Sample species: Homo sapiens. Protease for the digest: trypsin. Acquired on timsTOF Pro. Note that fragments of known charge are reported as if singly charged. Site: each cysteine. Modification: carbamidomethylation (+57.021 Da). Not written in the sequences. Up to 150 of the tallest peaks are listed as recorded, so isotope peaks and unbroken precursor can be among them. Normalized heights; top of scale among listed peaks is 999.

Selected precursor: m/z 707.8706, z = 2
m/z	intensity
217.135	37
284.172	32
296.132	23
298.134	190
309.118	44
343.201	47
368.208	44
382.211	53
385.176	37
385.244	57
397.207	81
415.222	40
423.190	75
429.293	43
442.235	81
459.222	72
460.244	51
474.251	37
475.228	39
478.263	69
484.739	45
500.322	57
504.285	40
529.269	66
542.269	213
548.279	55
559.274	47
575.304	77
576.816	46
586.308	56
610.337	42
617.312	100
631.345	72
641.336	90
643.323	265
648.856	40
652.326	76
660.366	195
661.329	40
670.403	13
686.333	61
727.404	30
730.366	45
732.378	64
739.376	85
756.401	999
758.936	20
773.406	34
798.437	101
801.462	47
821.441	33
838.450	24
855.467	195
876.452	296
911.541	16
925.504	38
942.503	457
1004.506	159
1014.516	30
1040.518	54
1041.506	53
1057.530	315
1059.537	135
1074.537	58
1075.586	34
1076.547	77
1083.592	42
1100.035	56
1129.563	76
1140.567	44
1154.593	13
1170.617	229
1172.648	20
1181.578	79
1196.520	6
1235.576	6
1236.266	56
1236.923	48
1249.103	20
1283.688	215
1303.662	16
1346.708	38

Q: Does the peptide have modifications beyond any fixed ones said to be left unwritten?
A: No, none.

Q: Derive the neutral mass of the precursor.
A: 1413.727 Da, i.e. (m/z − 1.00728) × 2.

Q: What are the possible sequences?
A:
1. MLLDSVLTTHER (secure, 99%)

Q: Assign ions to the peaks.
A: [(542.269, "y4"), (643.323, "y5"), (756.401, "y6"), (855.467, "y7"), (942.503, "y8"), (1057.530, "y9"), (529.269, "y9 2+"), (1170.617, "y10"), (1283.688, "y11"), (739.376, "y6-NH3"), (838.450, "y7-NH3"), (641.336, "b6-H2O"), (217.135, "a2"), (415.222, "int LDSV")]